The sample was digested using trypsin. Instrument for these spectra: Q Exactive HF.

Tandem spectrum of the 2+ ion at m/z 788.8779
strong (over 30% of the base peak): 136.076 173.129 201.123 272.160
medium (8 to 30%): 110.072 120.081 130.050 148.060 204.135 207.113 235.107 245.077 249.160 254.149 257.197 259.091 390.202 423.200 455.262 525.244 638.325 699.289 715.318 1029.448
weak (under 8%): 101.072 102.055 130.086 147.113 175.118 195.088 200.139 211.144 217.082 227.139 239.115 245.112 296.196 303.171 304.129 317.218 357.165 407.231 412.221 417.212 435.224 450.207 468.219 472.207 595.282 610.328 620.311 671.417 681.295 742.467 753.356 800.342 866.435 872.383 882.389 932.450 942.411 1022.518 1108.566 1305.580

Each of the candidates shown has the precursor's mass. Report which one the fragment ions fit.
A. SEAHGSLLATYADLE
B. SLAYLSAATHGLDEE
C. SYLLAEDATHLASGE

It's B: SLAYLSAATHGLDEE. b and y ion matches: 3 for A, 8 for B and 2 for C.

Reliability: 99%
Explained peaks: [(102.055, "imm E"), (110.072, "imm H"), (130.050, "y1-H2O"), (136.076, "imm Y"), (148.060, "y1"), (173.129, "a2"), (195.088, "int(HG)"), (201.123, "b2"), (207.113, "int(AY-CO)"), (217.082, "int(DE-CO)"), (235.107, "int(AY)"), (239.115, "int(TH)"), (245.077, "int(DE)"), (254.149, "b3-H2O"), (259.091, "y2-H2O"), (272.160, "b3"), (407.231, "a4"), (417.212, "b4-H2O"), (423.200, "int(HGLD)"), (435.224, "b4"), (699.289, "y6"), (800.342, "y7"), (942.411, "y9"), (1029.448, "y10")]